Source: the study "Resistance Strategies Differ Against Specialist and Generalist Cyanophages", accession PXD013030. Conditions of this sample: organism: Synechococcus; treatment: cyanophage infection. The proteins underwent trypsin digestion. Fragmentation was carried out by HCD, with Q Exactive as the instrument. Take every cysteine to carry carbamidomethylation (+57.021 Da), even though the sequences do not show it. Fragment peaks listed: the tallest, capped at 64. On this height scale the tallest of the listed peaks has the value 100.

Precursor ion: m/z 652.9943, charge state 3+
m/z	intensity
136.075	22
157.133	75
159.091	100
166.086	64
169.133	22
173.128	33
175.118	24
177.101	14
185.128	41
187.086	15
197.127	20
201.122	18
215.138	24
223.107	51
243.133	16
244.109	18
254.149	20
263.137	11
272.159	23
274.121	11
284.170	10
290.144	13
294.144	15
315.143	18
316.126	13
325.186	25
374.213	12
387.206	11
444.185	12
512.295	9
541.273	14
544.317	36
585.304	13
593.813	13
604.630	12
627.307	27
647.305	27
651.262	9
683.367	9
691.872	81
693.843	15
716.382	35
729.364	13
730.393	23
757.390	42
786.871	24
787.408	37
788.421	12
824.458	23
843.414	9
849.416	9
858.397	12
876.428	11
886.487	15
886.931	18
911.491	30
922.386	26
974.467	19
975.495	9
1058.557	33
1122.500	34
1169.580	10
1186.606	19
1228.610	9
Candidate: AGWEMPVQFSGLIQEHK
Estimated confidence: very high, 99%
Other possibilities: none found
Chemical formula: C89H133N23O25S | Calculated monoisotopic mass: 1955.9564 Da | Error: +2.4 ppm | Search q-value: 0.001 | Precursor neutral mass: 1955.961 Da | Termini: one end was not made by the enzyme | Order not shown by the fragments: A1-W3, P6-V7, G11-I13, Q14-E15, H16-K17
Peak labels:
284.170 → y2
541.273 → y4
824.458 → y7
911.491 → y8
1058.557 → y9
1186.606 → y10
593.813 → y10²⁺
691.872 → y12²⁺
757.390 → y13²⁺
315.143 → b3
444.185 → b4
1169.580 → y10-NH3
585.304 → y10-NH3²⁺
325.186 → internal PVQ
159.091 → imm W